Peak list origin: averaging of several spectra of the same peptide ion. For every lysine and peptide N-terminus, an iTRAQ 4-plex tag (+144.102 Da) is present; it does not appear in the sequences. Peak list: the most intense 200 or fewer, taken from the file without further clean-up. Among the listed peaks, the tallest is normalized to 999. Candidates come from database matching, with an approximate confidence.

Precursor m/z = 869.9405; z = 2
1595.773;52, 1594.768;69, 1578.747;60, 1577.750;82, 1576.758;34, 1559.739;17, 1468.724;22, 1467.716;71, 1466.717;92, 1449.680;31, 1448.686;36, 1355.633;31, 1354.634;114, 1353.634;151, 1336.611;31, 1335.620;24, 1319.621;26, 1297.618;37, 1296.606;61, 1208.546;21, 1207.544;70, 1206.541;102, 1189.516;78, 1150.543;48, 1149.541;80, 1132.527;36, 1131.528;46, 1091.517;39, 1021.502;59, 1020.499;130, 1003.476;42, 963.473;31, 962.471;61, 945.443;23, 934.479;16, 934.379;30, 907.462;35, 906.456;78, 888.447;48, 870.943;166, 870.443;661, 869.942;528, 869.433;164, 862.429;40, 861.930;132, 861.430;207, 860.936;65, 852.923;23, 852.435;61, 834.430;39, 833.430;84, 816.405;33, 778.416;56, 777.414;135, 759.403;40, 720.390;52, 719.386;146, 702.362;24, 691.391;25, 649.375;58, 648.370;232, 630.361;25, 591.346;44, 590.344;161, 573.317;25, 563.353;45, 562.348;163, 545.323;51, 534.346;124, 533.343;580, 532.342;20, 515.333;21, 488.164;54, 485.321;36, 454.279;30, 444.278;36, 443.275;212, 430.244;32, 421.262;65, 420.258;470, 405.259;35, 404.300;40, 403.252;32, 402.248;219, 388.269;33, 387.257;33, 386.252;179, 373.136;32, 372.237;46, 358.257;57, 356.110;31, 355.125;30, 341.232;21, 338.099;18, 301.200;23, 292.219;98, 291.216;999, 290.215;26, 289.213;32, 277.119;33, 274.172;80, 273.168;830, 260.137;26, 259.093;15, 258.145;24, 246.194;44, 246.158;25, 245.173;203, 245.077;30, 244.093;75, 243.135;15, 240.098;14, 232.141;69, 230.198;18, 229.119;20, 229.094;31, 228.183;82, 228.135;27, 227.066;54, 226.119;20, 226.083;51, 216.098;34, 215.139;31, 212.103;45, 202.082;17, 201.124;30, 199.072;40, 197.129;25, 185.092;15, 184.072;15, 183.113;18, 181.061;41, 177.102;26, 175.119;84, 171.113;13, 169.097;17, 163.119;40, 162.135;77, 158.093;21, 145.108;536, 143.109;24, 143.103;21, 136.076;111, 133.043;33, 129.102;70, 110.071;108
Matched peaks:
291.216: y1
273.168: b1
870.443: precursor(2+) iso1
533.343: y3
145.108: tag ion
869.942: precursor(2+)
420.258: y2
648.370: y4
402.248: y2-H2O
443.275: b3
861.430: precursor-NH3(2+)
245.173: a1
386.252: b2
870.943: precursor(2+) iso2
562.348: a4
590.344: b4
1353.634: y10
719.386: b5
777.414: y5
861.930: precursor-NH3(2+) iso1
1020.499: y7
534.346: y3 iso1
1354.634: y10 iso1
1206.541: b9
292.219: y1 iso1
1466.717: y11
833.430: b6
274.172: b1 iso1
1149.541: y8
1189.516: b9-NH3
906.456: y6
244.093: int(EN)
1467.716: y11 iso1
1207.544: b9 iso1
421.262: y2 iso1
860.936: precursor-H2O(2+)
962.471: b7
1296.606: y9
1021.502: y7 iso1
649.375: y4 iso1
358.257: a2
778.416: y5 iso1
488.164: int(NEED)
227.066: int(ED-H2O)
720.390: b5 iso1
226.083: int(EN-H2O)
1150.543: y8 iso1
888.447: y6-H2O
1131.528: y8-H2O
563.353: a4 iso1
591.346: b4 iso1
1003.476: y7-NH3
862.429: precursor-NH3(2+) iso2
759.403: y5-H2O
834.430: b6 iso1
1091.517: b8
1297.618: y9 iso1
444.278: b3 iso1
1132.527: y8-H2O iso1
907.462: y6 iso1
216.098: int(EN-CO)
816.405: b6-NH3
277.119: int(FE)
387.257: b2 iso1
373.136: int(ENE)
403.252: y2-H2O iso1
963.473: b7 iso1
215.139: int(IE-CO)
1336.611: y10-NH3
1355.633: y10 iso2
201.124: int(DI-CO)
245.077: int(ED)
355.125: int(ENE-H2O)
1319.621: b10
573.317: b4-NH3
691.391: a5
630.361: y4-H2O
1335.620: y10-H2O
702.362: b5-NH3
945.443: b7-NH3
1468.724: y11 iso2
1208.546: b9 iso2
515.333: y3-H2O
229.119: int(DI)
934.479: a7
243.135: int(IE)
259.093: int(EE)
171.113: int(IG)
Proposed peptides:
* QIGFENEEDIEK (prob. 99%)
Modified residues: only the fixed ones
Matched intensity: 81%
Residues whose order the peaks leave open: none

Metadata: Organism of origin: Plasmodium falciparum. Fragmentation technique: HCD.